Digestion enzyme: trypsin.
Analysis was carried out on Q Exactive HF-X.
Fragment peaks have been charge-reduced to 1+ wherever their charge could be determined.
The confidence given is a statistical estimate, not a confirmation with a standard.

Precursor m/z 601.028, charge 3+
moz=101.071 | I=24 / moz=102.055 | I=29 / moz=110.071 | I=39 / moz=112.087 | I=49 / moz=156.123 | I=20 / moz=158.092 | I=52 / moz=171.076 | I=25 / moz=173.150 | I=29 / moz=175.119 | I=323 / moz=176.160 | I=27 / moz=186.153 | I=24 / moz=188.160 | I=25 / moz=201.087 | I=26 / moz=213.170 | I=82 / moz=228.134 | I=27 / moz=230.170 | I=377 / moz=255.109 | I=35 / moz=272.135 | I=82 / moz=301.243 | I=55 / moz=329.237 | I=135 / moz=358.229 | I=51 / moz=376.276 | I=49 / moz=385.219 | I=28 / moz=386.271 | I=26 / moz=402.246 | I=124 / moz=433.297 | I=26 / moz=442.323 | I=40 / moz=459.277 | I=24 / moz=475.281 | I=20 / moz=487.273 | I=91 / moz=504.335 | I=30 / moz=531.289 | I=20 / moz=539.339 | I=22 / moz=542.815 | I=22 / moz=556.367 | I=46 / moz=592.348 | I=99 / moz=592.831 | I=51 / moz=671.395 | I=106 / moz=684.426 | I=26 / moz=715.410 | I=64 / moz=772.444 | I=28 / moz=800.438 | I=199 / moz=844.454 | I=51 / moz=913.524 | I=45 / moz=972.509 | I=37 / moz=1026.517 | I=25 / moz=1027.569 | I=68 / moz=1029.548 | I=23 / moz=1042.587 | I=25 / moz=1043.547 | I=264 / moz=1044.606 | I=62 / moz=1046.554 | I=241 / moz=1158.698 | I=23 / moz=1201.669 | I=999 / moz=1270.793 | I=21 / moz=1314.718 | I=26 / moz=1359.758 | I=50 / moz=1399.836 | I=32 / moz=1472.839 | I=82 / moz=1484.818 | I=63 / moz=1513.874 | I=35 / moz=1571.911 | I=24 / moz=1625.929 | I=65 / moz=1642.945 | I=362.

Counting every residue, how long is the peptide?
The peptide has 11 residues.

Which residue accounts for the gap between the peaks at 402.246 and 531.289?
The spacing comes out at 129.043. That corresponds to glutamate (E), residue mass 129.043.

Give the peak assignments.
* 175.119 = y1 +R
* 402.246 = y3 +NL
* 531.289 = y4 +E
* 1359.758 = y9
* 1472.839 = y10 +I
* 329.237 = b1 +(+229.16)-V
* 442.323 = b2 +I
* 556.367 = b3 +N
* 684.426 = b4 +Q
* 913.524 = b6 +TQ
* 1270.793 = b7 +K(+229.16)
* 1399.836 = b8 +E
* 1513.874 = b9 +N
* 158.092 = y1-17
* 385.219 = y3-17
* 539.339 = b3-17
* 301.243 = a1
* 101.071 = imm(Q)
* 102.055 = imm(E)
* 112.087 = imm(R-17)
* 230.170 = cleaved tag

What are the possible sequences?
(+229.16)-VINQTQK(+229.16)ENLR
Match confidence: 0.99

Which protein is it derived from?
Large ribosomal subunit protein uL29 (RPL35, P42766), residues 60 to 70.

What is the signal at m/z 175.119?
m/z 175.119 = y1; the last residue (R), charge 1+.

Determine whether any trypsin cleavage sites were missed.
Number missed: 1, directly after K7.

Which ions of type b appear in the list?
b1, b2, b3, b4, b6, b7, b8 and b9.